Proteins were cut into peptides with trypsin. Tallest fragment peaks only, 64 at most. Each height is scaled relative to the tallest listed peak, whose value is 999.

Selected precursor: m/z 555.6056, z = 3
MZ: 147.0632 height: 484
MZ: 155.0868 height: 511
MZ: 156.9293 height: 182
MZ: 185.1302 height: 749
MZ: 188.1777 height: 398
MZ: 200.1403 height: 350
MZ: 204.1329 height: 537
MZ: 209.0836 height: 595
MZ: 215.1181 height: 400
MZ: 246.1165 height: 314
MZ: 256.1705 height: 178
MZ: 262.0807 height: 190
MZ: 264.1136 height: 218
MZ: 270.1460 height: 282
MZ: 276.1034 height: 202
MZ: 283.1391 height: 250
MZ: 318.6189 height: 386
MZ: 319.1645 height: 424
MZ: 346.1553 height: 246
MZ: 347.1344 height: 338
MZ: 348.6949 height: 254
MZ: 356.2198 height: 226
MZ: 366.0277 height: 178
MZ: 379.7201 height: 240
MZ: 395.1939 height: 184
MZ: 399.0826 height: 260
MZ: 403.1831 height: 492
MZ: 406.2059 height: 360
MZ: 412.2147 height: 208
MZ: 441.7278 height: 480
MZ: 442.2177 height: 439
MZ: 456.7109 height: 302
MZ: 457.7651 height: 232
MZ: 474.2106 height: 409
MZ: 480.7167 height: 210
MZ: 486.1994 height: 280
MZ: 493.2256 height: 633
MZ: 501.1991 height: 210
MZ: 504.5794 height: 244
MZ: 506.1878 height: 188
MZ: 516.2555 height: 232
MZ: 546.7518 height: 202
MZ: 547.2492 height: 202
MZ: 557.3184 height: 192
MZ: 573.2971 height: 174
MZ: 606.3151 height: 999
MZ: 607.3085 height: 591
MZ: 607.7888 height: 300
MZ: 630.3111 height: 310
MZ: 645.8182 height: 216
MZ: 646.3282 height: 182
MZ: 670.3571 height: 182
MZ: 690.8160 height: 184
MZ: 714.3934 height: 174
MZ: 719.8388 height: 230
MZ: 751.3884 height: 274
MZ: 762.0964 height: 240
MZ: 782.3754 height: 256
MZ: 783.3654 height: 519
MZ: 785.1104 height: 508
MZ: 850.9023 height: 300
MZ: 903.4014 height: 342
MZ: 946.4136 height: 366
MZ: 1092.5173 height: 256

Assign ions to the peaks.
| m/z | ion |
|---|---|
| 204.1329 | y2+ +GK |
| 319.1645 | y3+ +D |
| 493.2256 | y5+ +SS |
| 606.3151 | y6+ +I |
| 645.8182 | y12++ |
| 783.3654 | y15++ +GAM(ox) |
| 946.4136 | b9+ |
| 630.3111 | b12++ +IIS |
| 200.1403 | a3+ |
| 276.1034 | int. GAM(ox) |
| 403.1831 | int. ISSD |
| 486.1994 | int. PDC(cam)I |

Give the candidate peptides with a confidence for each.
VGAM(ox)AKPDC(cam)IISSDGK (99%)

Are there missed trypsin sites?
Count: 0.